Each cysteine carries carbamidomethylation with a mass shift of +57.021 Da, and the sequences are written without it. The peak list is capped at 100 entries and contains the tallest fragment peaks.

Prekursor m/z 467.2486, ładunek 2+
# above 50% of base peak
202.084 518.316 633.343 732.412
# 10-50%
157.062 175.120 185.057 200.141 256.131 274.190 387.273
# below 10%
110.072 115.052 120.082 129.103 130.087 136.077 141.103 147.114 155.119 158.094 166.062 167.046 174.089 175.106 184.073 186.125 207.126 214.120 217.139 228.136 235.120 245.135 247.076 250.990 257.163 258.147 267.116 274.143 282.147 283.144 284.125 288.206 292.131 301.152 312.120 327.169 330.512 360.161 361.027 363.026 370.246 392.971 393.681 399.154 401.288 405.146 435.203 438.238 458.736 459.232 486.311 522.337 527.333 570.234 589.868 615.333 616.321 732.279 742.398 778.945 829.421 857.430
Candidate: SNVDMLVR (secure)
Elemental formula: C38H68N12O13S; Bond coverage: 6 of 7; Protein: 4'-phosphopantetheine phosphatase (PANK4, Q9NVE7); Position in protein: 248-255; Species: Homo sapiens; Measured neutral mass: 932.483 Da
Fragment assignments:
m/z 158.094: y1-NH3
m/z 174.089: a2
m/z 175.120: y1
m/z 184.073: b2-H2O
m/z 185.057: b2-NH3
m/z 186.125: NV-CO internal
m/z 202.084: b2
m/z 214.120: NV internal
m/z 217.139: ML-CO internal
m/z 245.135: ML internal
m/z 247.076: DM internal
m/z 257.163: y2-NH3
m/z 274.190: y2
m/z 283.144: b3-H2O
m/z 284.125: b3-NH3
m/z 301.152: b3
m/z 360.161: DML internal
m/z 370.246: y3-NH3
m/z 387.273: y3
m/z 399.154: b4-NH3
m/z 458.736: prec-NH3++
m/z 459.232: VDML internal
m/z 518.316: y4
m/z 615.333: y5-H2O
m/z 616.321: y5-NH3
m/z 633.343: y5
m/z 732.412: y6

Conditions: Source species: Homo sapiens. The data were collected using HCD fragmentation.